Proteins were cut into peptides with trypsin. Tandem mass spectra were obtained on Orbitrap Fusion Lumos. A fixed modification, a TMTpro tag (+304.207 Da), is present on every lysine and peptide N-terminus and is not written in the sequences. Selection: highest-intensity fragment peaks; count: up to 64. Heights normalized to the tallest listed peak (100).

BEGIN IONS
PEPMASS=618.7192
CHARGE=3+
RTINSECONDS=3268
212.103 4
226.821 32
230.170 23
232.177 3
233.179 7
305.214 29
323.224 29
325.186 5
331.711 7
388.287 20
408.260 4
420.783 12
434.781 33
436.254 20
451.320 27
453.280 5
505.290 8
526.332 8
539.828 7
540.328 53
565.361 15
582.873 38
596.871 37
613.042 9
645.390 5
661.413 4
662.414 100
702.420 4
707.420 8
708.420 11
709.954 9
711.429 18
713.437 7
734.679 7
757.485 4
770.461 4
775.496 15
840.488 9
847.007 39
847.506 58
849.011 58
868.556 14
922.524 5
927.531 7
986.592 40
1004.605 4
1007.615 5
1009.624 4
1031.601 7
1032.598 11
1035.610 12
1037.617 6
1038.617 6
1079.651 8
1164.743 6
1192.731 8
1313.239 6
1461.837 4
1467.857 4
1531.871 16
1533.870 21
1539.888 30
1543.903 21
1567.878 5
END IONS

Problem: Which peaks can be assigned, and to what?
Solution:
y1: 451.320
y2: 565.361
y3: 662.414
y3²⁺: 331.711
y4: 775.496
y6: 986.592
y7²⁺: 709.954
b1: 436.254
b2: 868.556
b2²⁺: 434.781
b4: 1079.651
b4²⁺: 540.328
b5: 1192.731
b5²⁺: 596.871
b7²⁺: 702.420
y4-H2O: 757.485
a1: 408.260
a5: 1164.743
p-NH3³⁺: 613.042
int(PNL): 325.186
whole tag: 305.214

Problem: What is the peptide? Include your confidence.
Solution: MKPNLPNK (99%)

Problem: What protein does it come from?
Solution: RNA polymerase sigma factor SigA (rpoD, Q6MR57), residues 1 to 8.

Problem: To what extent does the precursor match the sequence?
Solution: Since the calculated m/z is 618.7199, the error works out to -1.1 ppm.

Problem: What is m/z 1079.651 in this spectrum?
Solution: At m/z 1079.651 the ion is b4, which denotes the first 4 residues (MKPN), charge 1+.